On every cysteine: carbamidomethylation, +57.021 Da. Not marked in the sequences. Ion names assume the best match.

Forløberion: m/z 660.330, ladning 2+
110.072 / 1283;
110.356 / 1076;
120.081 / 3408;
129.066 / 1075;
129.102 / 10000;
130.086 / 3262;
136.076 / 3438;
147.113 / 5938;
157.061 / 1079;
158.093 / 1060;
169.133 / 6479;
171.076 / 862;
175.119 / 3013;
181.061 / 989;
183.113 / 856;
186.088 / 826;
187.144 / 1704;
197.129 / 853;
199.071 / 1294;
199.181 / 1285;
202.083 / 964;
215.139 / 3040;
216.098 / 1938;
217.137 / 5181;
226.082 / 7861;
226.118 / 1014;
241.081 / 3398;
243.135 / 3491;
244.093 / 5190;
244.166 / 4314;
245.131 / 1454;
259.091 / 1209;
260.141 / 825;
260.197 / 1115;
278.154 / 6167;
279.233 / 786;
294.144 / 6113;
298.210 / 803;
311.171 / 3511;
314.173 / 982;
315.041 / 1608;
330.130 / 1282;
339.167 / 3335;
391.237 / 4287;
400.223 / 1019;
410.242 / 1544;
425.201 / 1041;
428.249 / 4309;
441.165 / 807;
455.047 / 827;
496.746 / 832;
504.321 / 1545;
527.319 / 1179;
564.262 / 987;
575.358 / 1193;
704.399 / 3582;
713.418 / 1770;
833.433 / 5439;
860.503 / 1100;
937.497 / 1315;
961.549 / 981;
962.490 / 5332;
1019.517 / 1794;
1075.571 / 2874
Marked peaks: 129.102 (y1-H2O); 226.082 (b2-H2O); 278.154 (y2); 147.113 (y1); 962.490 (y8); 244.093 (b2); 391.237 (y3); 704.399 (y6); 339.167 (b3-H2O); 130.086 (y1-NH3); 1075.571 (y9); 216.098 (a2); 504.321 (y4); 330.130 (internal EEA); 575.358 (y5); 314.173 (internal EAI); 260.141 (y2-H2O); 298.210 (internal AII)
Proposed sequence: ENLEEEAIIMK at M+1
How sure: good, 90%
Chemical formula: C56H95N13O21S; Monoisotopic mass: 1317.6486 Da; Intensity explained: 42%; Backbone bonds with an ion: 8 of 10; Source protein: NADH dehydrogenase [ubiquinone] 1 alpha subcomplex subunit 13 (NDUFA13, Q9P0J0); Protein positions: 89-99; Taxon: Homo sapiens; Precursor neutral mass: 1318.645 Da (M+1 peak)

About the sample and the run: The sample was sourced from Homo sapiens. Digested with trypsin. Fragmentation mode: HCD.